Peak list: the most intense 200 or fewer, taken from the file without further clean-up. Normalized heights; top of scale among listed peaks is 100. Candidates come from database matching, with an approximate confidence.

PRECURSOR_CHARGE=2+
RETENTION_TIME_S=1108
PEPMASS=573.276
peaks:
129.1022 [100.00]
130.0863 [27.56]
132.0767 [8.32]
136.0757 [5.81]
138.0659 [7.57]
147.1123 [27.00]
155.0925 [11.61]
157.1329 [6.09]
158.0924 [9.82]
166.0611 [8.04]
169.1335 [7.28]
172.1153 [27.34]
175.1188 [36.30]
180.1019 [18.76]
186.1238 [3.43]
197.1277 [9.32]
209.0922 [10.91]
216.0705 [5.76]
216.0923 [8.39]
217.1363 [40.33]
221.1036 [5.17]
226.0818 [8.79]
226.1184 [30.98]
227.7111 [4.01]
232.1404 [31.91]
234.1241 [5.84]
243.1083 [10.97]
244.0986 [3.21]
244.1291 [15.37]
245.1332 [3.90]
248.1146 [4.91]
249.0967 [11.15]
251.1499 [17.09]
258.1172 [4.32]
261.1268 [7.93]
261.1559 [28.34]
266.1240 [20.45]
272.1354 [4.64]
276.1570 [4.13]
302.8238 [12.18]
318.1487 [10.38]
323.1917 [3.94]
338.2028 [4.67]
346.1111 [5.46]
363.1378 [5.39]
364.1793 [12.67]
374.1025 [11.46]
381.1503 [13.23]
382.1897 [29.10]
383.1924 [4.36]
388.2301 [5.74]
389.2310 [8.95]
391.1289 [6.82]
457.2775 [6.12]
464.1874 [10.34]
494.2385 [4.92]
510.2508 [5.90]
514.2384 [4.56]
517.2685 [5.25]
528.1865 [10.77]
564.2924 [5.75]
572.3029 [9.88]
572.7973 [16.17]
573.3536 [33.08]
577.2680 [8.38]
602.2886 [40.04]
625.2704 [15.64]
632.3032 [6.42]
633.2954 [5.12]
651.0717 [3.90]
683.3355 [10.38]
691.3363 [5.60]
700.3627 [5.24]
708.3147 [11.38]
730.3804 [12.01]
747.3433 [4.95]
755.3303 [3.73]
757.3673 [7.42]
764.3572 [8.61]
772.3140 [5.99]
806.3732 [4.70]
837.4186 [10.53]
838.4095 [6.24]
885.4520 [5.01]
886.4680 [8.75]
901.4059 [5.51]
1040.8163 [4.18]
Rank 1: MLHQDM[Oxidation]INK (99%)
PTMs: oxidation on M6
Formula: C47H80N14O15S2
Monoisotopic mass: 1144.5369 Da
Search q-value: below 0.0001
Source protein: Ferritin (ftnA, B4EVN1)
Position in protein: 1-9
Fragment assignments: 129.1022: y_1-H2O, 217.1363: a_2, 382.1897: b_3, 261.1559: y_2, 130.0863: y_1-NH3, 147.1123: y_1, 625.2704: b_5, 244.1291: y_2-NH3, 381.1503: internal-HQD, 364.1793: b_3-H2O, 708.3147: b_6-CH4SO, 528.1865: internal-HQDM[Oxidation], 837.4186: y_7-CH4SO, 572.3029: y_5-CH4SO, 764.3572: y_6, 391.1289: internal-QDM[Oxidation], 457.2775: y_4-CH4SO, 772.3140: b_6, 510.2508: b_4, 901.4059: y_7, 700.3627: y_6-CH4SO, 747.3433: y_6-NH3, 383.1924: b_3+i, 245.1332: y_2-NH3+i

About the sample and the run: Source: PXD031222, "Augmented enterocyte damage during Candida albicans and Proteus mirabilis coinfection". Organisms in this study: Candida albicans and Proteus mirabilis HI4320. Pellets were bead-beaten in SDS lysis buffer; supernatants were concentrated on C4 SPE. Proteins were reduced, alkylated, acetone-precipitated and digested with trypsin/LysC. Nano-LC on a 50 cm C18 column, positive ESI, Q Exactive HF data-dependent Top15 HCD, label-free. Digestion: trypsin. For these measurements the instrument was Q Exactive HF.